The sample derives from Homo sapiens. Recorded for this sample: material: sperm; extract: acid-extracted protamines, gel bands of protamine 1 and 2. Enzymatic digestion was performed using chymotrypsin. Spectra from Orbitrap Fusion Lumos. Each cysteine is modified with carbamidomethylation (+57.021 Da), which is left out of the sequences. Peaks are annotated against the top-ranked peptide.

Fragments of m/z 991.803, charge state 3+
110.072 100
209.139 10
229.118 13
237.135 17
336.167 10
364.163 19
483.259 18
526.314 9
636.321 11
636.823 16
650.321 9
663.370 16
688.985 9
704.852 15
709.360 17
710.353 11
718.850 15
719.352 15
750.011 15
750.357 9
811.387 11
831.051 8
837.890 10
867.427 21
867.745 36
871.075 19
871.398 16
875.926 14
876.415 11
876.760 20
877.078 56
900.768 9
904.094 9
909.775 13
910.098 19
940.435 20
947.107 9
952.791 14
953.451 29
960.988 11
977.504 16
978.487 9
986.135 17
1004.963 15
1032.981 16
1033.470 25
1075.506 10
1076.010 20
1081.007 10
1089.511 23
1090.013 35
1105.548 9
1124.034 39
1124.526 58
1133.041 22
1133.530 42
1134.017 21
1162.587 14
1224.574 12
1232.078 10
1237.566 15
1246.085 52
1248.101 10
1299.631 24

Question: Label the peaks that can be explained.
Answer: 110.072 -> H immonium, 209.139 -> int. HV-CO, 229.118 -> y2-H2O, 237.135 -> int. HV, 364.163 -> int. PEH, 483.259 -> y4, 526.314 -> b4, 650.321 -> b11++, 663.370 -> b5, 709.360 -> y6, 710.353 -> b12-NH3++, 718.850 -> b12++, 719.352 -> b12++ isotope, 811.387 -> b14++, 837.890 -> y15++, 875.926 -> b15++, 940.435 -> b16++, 977.504 -> b8, 986.135 -> p-NH3+++, 1032.981 -> b18++, 1081.007 -> b19-NH3++, 1089.511 -> b19++, 1090.013 -> b19++ isotope, 1105.548 -> b9, 1124.034 -> b20-H2O++, 1124.526 -> b20-NH3++, 1133.041 -> b20++, 1162.587 -> b10, 1224.574 -> y22++, 1237.566 -> b22-NH3++, 1246.085 -> b22++, 1299.631 -> b11

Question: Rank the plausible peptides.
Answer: RQQLHGQEQGHHGQEEQGLSPEHVEV (firm, 99%)

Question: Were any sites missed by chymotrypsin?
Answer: n = 2; after L4 and L19.

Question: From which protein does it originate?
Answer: Protamine-2 (PRM2, P04554), residues 18 to 43.

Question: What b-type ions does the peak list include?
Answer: b4, b5, b8, b9, b10, b11, b12, b14, b15, b16, b18, b19, b20 and b22.